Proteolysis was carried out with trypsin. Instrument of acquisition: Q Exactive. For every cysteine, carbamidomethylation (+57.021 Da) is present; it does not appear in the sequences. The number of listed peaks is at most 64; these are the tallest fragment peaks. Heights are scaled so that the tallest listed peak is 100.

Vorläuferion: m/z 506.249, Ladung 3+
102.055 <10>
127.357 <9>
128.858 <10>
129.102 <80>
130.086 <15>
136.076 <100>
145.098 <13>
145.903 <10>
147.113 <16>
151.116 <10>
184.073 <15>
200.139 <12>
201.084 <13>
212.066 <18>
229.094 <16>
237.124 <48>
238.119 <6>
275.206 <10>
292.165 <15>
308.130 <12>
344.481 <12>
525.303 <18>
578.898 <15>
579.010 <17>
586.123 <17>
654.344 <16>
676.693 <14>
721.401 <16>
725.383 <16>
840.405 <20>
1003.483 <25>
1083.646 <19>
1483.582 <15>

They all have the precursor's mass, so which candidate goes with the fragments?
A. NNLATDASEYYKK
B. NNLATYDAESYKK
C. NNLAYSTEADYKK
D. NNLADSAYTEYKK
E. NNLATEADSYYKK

Selected: B, NNLATYDAESYKK.

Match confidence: secure
Identified fragments: 136.076 -> immonium Y, 129.102 -> y1-H2O, 1003.483 -> y8, 840.405 -> y7, 525.303 -> y4, 212.066 -> b2-NH3, 229.094 -> b2, 654.344 -> y5, 725.383 -> y6, 147.113 -> y1, 292.165 -> int(YK), 130.086 -> y1-NH3, 102.055 -> immonium E, 275.206 -> y2